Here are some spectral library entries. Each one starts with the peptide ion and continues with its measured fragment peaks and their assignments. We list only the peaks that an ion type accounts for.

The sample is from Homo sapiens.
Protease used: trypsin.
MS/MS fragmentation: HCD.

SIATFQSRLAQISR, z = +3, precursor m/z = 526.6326
120.082 83 immonium F
158.093 28 y1-17
173.093 19 int(AT)
173.130 999 a2
175.120 105 y1
201.125 184 b2
245.126 38 y2-17
262.152 40 y2
272.162 19 b3
276.136 42 int(FQ)
358.210 18 y3-17
375.238 32 y3
465.780 37 y8^2
486.270 17 y4-17
503.297 49 y4
521.297 21 y9-17^2
529.810 59 y9^2
574.334 73 y5
603.346 85 y10^2
645.359 18 y11-17^2
653.869 161 y11^2
680.382 165 y12-18^2
687.419 87 y6
689.387 835 y12^2
913.526 72 y8-17
1041.587 29 y9-17
1203.656 24 b11
Confidence: almost certain